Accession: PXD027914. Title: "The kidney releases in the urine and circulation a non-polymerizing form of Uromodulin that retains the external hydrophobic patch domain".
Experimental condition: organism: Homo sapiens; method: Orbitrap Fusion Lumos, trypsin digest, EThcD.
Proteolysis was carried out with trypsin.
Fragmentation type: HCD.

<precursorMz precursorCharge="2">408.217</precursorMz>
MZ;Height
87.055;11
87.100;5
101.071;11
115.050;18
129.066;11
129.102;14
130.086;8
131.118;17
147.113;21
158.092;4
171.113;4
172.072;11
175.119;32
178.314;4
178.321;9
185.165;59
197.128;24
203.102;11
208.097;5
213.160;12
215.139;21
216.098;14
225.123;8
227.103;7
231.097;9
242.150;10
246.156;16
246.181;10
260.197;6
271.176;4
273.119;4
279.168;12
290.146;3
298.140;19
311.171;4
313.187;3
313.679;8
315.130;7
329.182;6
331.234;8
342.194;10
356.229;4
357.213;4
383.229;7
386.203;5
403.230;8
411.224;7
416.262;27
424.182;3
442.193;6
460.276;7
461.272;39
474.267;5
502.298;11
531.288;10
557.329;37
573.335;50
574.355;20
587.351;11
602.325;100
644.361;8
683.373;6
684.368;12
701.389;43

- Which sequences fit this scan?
  [+43.0058]-AGSPEAIK
Assignment confidence: 85%

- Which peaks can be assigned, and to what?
  147.113 y1, 260.197 y2, 331.234 y3, 460.276 y4, 557.329 y5, 279.168 y5^2+, 644.361 y6, 701.389 y7, 115.050 b1, 172.072 b2, 129.102 y1-H2O, 130.086 y1-NH3, 313.679 y6-H2O^2+, 683.373 y7-H2O, 342.194 y7-H2O^2+, 87.055 a1, 298.140 PEA internal, 411.224 PEAI internal

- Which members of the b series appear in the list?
  b1 and b2.

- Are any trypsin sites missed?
  No.

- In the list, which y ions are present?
  y1, y2, y3, y4, y5, y6 and y7.

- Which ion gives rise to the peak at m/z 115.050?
  m/z 115.050 = b1; the first residue (A), charge 1+.